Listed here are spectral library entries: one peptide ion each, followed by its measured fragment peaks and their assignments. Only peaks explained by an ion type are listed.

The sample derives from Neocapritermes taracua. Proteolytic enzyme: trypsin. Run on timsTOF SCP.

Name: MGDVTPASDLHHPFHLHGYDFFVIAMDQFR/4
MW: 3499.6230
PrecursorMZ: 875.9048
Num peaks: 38
304.0938 26 b3+
373.1687 3 internal GDVT
375.1659 16 a4+
403.1610 8 b4+
450.2416 5 y3+
476.2137 4 a5+
486.1978 10 b5-H2O+
504.2074 14 b5+
565.2677 9 y4+
621.2936 2 internal PASDLH
696.3073 24 y5+
767.3436 39 y6+
880.4266 33 y7+
979.4947 11 y8+
1126.5627 3 y9+
1608.7474 2 y13+
2227.9790 4 b20+
2240.0552 6 y18+
2347.0566 2 a21+
2375.0461 12 b21+
2494.1165 8 a22+
2504.1042 2 b22-H2O+
2514.1736 2 y20+
2522.1133 28 b22+
2593.1836 3 a23+
2603.1729 3 b23-H2O+
2621.1838 25 b23+
2734.2664 4 b24+
2805.2961 4 b25+
2829.3108 3 y23+
2900.3440 4 y24+
2997.4016 100 y25+
3080.4338 3 y26-H2O+
3098.4492 56 y26+
3197.5183 11 y27+
3312.5452 11 y28+
3369.5640 25 y29+
3500.6038 13 precursor+
Assignment confidence: 99%

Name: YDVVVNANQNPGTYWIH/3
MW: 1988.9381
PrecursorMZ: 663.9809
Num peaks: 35
243.1085 3 internal NQ
251.1016 8 a2+
269.1597 3 y2+
279.0954 24 b2+
300.1272 3 internal NAN
314.1678 3 internal DVV
350.1671 2 a3+
378.1628 34 b3+
399.1936 2 internal VNAN
428.1842 4 internal NANQ
449.2337 8 a4+
455.2367 7 y3+
477.2290 23 b4+
548.3023 4 a5+
558.2617 3 y9++
576.2969 12 b5+
605.2664 6 internal PGTYW
618.2964 9 y4+
690.3405 7 b6+
719.3479 9 y5+
744.3501 2 b7-NH3+
761.3749 9 b7+
776.3654 14 y6+
798.3756 3 y14-NH3++
847.9116 2 y15-NH3++
855.4056 11 y7-H2O+
873.4160 100 y7+
970.4316 3 y8-NH3+
987.4577 14 y8+
1003.4741 8 b9+
1117.5159 5 b10+
1397.6138 6 y12-NH3+
1414.6364 5 y12+
1496.6785 10 y13-NH3+
1513.7006 7 y13+
Assignment confidence: 99%